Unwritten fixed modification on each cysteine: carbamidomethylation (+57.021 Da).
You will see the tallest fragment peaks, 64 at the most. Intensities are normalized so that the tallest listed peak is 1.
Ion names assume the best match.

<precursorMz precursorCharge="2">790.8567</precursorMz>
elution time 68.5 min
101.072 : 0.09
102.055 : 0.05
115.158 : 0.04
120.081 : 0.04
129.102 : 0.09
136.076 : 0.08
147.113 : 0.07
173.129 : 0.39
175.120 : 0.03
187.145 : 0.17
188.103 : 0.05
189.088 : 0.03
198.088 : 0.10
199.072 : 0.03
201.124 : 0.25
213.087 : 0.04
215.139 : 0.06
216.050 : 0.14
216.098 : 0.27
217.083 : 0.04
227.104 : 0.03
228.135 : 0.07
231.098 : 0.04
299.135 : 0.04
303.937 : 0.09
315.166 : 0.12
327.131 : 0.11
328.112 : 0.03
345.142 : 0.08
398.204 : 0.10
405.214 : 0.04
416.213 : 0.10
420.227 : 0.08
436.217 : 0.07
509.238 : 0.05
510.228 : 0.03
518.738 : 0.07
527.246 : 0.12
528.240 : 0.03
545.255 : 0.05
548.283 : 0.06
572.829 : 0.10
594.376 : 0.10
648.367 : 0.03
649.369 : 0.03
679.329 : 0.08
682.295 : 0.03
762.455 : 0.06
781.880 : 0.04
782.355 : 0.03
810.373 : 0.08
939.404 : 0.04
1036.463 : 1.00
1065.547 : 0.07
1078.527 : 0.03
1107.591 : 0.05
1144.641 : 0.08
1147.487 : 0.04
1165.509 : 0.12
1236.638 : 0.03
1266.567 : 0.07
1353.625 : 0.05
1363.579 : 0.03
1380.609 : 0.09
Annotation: 147.11 y1 +K, 420.23 y3 +CL, 548.28 y4 +Q, 679.33 y5 +M, 810.37 y6 +M, 939.40 y7 +E, 1036.46 y8 +P, 518.74 y8++, 1165.51 y9 +E, 1266.57 y10 +T, 1380.61 y11 +N, 201.12 b2 +TV, 315.17 b3 +N, 416.21 b4 +T, 545.26 b5 +E, 129.10 y1-H2O, 510.23 y8-NH3++, 1147.49 y9-H2O, 1363.58 y11-NH3, 682.30 y11-NH3++, 398.20 b4-H2O, 527.25 b5-H2O, 528.24 b5-NH3, 173.13 a2, 782.36 p-NH3++, 188.10 int(NT-CO), 198.09 int(NT-H2O), 213.09 int(TE-H2O), 216.10 int(NT), 227.10 int(EP), 231.10 int(TE), 327.13 int(NTE-H2O), 345.14 int(NTE), 101.07 imm(Q), 102.06 imm(E)
Proposed peptide: TVNTEPEMMQCLK (high)
Modifications: only the fixed ones | Chemical formula: C64H109N17O23S3 | Intensity explained: 70% | Bonds covered: 10 of 12 | Measured neutral mass: 1579.699 Da

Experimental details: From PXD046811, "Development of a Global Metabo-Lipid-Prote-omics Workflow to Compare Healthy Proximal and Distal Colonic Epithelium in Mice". Species of origin: Mus musculus. The sample: genotype: wild type; health: healthy. Proteolytic enzyme: trypsin. Data were collected with HCD fragmentation on Q Exactive HF-X.